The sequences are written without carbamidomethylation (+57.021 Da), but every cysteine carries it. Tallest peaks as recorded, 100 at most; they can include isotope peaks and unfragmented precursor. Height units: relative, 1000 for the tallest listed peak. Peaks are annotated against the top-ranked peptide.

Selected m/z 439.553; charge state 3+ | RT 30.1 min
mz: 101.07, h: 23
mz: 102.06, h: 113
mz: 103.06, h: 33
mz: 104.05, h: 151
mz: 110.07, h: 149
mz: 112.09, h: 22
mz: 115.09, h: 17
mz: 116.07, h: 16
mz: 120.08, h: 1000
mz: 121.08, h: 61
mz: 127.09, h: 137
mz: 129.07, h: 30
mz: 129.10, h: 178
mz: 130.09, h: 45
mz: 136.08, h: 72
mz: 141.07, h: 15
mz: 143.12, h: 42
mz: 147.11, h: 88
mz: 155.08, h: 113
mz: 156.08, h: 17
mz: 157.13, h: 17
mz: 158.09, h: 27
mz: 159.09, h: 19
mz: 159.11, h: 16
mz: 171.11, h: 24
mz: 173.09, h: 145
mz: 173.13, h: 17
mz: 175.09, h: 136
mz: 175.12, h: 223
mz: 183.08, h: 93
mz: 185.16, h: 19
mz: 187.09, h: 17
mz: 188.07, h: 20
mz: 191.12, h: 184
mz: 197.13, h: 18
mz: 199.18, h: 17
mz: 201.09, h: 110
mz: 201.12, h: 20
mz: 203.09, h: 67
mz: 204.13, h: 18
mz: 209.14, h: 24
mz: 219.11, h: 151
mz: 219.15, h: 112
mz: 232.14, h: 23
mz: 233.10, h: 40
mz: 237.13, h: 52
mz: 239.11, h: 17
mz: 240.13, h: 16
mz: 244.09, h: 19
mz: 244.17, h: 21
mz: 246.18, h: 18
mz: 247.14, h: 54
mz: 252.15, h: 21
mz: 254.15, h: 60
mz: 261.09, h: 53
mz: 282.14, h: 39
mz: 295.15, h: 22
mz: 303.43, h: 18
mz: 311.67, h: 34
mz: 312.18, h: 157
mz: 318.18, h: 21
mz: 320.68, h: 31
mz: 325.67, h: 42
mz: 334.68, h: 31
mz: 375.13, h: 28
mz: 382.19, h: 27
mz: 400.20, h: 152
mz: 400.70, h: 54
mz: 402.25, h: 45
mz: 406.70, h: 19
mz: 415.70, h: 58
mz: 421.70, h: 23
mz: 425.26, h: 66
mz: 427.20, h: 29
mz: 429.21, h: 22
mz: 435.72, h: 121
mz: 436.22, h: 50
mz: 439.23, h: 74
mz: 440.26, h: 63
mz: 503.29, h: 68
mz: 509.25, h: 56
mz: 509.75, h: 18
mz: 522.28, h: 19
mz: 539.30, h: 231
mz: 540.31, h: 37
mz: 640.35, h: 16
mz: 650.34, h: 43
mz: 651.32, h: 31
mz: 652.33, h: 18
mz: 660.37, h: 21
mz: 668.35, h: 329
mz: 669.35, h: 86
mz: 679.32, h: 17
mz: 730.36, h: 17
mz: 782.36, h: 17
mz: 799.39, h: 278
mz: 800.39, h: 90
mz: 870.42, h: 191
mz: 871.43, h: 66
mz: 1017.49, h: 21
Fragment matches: 175.12: y1 +R, 312.18: y2 +H, 425.26: y3 +I, 539.30: y4 +N, 668.35: y5 +E, 334.68: y5(2+), 799.39: y6 +M, 400.20: y6(2+), 870.42: y7 +A, 435.72: y7(2+), 1017.49: y8 +F, 509.25: y8(2+), 201.09: b2 +EA, 158.09: y1-NH3, 295.15: y2-NH3, 522.28: y4-NH3, 650.34: y5-H2O, 651.32: y5-NH3, 325.67: y5-H2O(2+), 782.36: y6-NH3, 427.20: y7-NH3(2+), 183.08: b2-H2O, 282.14: b3-H2O, 429.21: b4-H2O, 102.06: a1, 173.09: a2, 143.12: int. AV-CO, 171.11: int. AV, 175.09: int. AM-CO, 191.12: int. FA-CO, 203.09: int. AM, 219.11: int. FA, 219.15: int. VF-CO, 233.10: int. ME-CO, 244.09: int. EN, 247.14: int. VF, 261.09: int. ME, 318.18: int. AVF, 375.13: int. MEN, 104.05: immonium M, 110.07: immonium H, 112.09: immonium R-NH3, 120.08: immonium F, 121.08: immonium F iso1, 400.70: y6(2+) iso1, 436.22: y7(2+) iso1, 509.75: y8(2+) iso1, 540.31: y4 iso1, 652.33: y5-NH3 iso1, 669.35: y5 iso1, 800.39: y6 iso1, 871.43: y7 iso1
Match: EAVFAMENIHR - 99%
Modified residues: none
Theoretical neutral mass: 1315.6343 Da
Share of listed intensity explained: 75%
Bond coverage: 9 of 10
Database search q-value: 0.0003
Measured neutral mass: 1315.637 Da
Order not shown by the fragments: E1-A2

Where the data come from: Proteins were subjected to digestion with trypsin. These spectra were measured on Q Exactive HF-X.